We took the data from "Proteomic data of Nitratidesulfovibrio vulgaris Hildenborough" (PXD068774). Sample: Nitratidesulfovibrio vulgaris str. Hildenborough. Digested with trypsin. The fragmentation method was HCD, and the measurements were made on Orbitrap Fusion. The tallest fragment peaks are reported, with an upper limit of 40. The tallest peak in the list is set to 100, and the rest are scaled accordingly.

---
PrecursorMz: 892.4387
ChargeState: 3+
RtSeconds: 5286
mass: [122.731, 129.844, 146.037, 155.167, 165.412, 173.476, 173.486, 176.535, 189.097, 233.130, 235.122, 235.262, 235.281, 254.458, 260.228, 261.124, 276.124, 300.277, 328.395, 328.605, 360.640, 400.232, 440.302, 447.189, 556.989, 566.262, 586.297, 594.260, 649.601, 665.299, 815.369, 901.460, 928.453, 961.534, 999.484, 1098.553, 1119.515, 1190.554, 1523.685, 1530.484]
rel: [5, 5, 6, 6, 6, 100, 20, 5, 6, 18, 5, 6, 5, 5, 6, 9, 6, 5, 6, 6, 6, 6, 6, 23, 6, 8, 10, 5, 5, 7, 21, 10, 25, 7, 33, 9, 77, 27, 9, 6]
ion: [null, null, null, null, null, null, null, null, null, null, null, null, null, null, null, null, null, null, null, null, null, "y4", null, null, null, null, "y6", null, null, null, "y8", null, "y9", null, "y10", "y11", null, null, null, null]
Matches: {"ITDSDGDTKLTDTITVAINDGEGPAR": 0.60}